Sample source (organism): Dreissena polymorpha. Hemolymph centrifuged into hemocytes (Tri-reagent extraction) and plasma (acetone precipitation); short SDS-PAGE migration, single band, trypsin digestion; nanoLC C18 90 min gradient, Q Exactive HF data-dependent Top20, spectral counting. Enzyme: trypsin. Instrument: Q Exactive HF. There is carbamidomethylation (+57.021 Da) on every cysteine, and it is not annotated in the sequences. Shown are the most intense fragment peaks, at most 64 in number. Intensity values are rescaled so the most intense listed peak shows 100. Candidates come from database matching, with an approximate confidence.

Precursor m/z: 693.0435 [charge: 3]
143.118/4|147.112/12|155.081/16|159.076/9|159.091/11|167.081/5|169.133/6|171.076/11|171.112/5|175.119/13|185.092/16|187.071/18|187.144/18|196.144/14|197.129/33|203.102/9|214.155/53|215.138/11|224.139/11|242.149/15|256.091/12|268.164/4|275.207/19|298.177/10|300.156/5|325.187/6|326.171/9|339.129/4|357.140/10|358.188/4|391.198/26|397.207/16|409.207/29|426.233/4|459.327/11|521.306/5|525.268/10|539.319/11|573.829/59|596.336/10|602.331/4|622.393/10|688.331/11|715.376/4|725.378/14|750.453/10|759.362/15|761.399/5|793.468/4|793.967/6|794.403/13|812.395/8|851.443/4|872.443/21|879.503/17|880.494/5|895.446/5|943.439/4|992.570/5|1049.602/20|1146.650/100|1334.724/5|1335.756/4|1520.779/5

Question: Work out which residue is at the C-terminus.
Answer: K = lysine.

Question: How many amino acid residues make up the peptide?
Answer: 19 amino acid residues.

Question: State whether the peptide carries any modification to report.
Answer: The answer is no.

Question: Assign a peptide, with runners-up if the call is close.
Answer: QITTIGESTPGLEQYAIKK, confident

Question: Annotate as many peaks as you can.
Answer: y1 at 147.112, y2 at 275.207, y4 at 459.327, y5 at 622.393, y6 at 750.453, y7 at 879.503, y8 at 992.570, y9 at 1049.602, y10 at 1146.650, y10++ at 573.829, y12 at 1334.724, y14 at 1520.779, b2 at 242.149, b2-H2O at 224.139, b3-H2O at 325.187, b3-NH3 at 326.171, b4-H2O at 426.233, b5-H2O at 539.319, b6-H2O at 596.336, b7-H2O at 725.378, a2 at 214.155, IG-CO internal at 143.118, PG internal at 155.081, GE-CO internal at 159.076, IG internal at 171.112, TT-H2O internal at 185.092, GE internal at 187.071, IT-CO internal at 187.144, IT-H2O internal at 197.129, TT internal at 203.102, IT internal at 215.138, PGL internal at 268.164, IGE internal at 300.156, PGLE internal at 397.207, PGLEQ internal at 525.268, PGLEQY internal at 688.331

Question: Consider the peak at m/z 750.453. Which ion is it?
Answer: m/z 750.453 = y6; the last 6 residues (QYAIKK), charge 1+.